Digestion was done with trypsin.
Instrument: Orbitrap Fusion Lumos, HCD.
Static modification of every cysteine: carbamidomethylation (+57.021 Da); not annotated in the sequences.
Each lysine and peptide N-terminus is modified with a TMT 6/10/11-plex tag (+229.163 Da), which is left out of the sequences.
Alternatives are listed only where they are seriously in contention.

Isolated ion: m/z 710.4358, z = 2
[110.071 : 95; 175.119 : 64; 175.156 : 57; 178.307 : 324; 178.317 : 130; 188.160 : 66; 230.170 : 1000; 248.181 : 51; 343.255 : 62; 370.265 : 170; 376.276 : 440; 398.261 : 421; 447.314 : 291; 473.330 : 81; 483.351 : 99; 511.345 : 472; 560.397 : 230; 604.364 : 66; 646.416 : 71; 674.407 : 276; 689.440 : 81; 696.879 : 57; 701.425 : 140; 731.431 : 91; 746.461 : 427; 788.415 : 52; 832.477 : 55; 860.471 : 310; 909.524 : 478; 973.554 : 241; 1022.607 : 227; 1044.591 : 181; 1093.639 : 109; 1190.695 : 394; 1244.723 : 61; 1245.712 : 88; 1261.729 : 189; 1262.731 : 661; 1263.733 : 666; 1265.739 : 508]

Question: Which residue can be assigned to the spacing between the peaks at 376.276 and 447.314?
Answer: The peaks are 71.038 apart, matching alanine (A) with residue mass 71.037.

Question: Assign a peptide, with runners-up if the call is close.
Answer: PALYGELAK
Match confidence: 0.99
Alternative assignments: none found

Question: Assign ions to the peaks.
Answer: {"intact tag": 230.170, "a2": 370.265, "y1": 376.276, "b2": 398.261, "y2": 447.314, "a3": 483.351, "b3": 511.345, "y3": 560.397, "a4": 646.416, "b4": 674.407, "y4": 689.440, "prec-18^2": 701.425, "b5": 731.431, "y5": 746.461, "a6": 832.477, "b6": 860.471, "y6": 909.524, "b7": 973.554, "y7": 1022.607, "b8": 1044.591, "y8": 1093.639}